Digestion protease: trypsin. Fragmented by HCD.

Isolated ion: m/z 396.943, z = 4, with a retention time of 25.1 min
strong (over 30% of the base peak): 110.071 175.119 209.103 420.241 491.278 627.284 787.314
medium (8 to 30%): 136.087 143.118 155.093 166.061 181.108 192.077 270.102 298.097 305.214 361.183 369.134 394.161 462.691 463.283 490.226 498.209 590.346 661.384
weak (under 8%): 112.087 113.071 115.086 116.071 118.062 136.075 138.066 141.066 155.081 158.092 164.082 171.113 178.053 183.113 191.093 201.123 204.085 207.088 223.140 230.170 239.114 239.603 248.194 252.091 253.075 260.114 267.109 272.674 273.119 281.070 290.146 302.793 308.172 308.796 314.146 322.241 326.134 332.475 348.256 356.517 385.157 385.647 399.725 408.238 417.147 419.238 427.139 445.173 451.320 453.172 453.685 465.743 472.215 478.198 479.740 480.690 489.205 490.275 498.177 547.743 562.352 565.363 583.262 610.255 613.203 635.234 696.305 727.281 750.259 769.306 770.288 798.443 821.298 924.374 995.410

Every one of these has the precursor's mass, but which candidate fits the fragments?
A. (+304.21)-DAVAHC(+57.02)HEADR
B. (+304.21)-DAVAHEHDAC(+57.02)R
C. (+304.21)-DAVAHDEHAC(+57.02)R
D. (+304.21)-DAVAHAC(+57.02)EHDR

Candidate A. b and y ions that find a matching peak: 23 for A, 17 for B, 17 for C and 18 for D.

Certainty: firm
Peaks accounted for: y1 (175.12), y2 (290.15), y3 (361.18), y4 (490.23), y5 (627.28), y5++ (314.15), y6 (787.31), y6++ (394.16), y7 (924.37), y7++ (462.69), y7+++ (308.80), y8 (995.41), y8++ (498.21), y8+++ (332.48), y9++ (547.74), y10++ (583.26), b1 (420.24), b2 (491.28), b3 (590.35), b4 (661.38), b5 (798.44), b5++ (399.73), b6++ (479.74), y1-NH3 (158.09), y2-NH3 (273.12), y4-H2O (472.22), y5-NH3 (610.26), y6-H2O (769.31), y6-NH3 (770.29), y6-H2O++ (385.16), y6-NH3++ (385.65), y7-H2O++ (453.69), y8-H2O++ (489.21), a2 (463.28), a3 (562.35), int(AV-CO) (143.12), int(AV) (171.11), int(AH-CO) (181.11), int(AH) (209.10), int(HE-CO) (239.11), int(HE) (267.11), int(HC(+57.02)-CO) (270.10), int(HC(+57.02)) (298.10), int(VAH) (308.17), int(AHC(+57.02)) (369.13), int(C(+57.02)HE) (427.14), int(HEAD) (453.17), int(C(+57.02)HEA) (498.18), imm(H) (110.07), imm(R-NH3) (112.09), tag ion (305.21)